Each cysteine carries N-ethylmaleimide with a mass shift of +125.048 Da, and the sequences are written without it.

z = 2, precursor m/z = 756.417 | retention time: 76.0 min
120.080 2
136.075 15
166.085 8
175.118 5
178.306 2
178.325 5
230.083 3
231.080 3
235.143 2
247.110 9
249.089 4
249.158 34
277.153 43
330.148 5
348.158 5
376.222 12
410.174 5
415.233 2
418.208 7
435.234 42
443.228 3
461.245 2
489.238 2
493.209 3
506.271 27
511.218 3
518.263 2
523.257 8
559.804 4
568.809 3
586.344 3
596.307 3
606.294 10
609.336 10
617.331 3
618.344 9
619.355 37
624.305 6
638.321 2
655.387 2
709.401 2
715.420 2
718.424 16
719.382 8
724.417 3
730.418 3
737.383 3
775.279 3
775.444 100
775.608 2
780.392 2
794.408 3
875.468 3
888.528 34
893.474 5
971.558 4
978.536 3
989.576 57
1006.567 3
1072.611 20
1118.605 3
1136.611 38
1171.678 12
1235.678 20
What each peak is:
- y1, 175.118
- y3, 435.234
- y4, 506.271
- y5, 619.355
- y6, 718.424
- y7, 775.444
- y8, 888.528
- y9, 989.576
- y10, 1136.611
- y10++, 568.809
- y11, 1235.678
- y11++, 618.344
- b2, 277.153
- b3, 376.222
- b4, 523.257
- b5, 624.305
- b6, 737.383
- b7, 794.408
- b8, 893.474
- b9, 1006.567
- y3-NH3, 418.208
- y9-H2O, 971.558
- y10-CH4SO, 1072.611
- y10-H2O, 1118.605
- y10-H2O++, 559.804
- y11-CH4SO, 1171.678
- y11-CH4SO++, 586.344
- y11-H2O++, 609.336
- b5-H2O, 606.294
- b6-H2O, 719.382
- b8-H2O, 875.468
- a2, 249.158
- a5, 596.307
- parent-CH4SO++, 724.417
- int M(+15.99)T-H2O, 231.080
- int VM(+15.99), 247.110
- int M(+15.99)T, 249.089
- int VM(+15.99)T-H2O, 330.148
- int VM(+15.99)T, 348.158
- int YVM(+15.99), 410.174
- int VM(+15.99)TL, 461.245
- int YVM(+15.99)T, 511.218
- Y immonium, 136.075
Peptide call: LYVM(+15.99)TLGVLAPYR
Estimated confidence: very strong, 99%
Other contenders: none
Modified residues: oxidation on M4 | Share of listed intensity explained: 91% | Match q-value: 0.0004 | Stretches of unproven order: L1-Y2, P11-Y12

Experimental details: The study covers Yarrowia lipolytica and Rhodotorula toruloides. Sample conditions: strain: IFO0880; material: cells; method: label-free data-dependent acquisition, Orbitrap Fusion Lumos. Proteins were cut into peptides with trypsin. The method of fragmentation was HCD.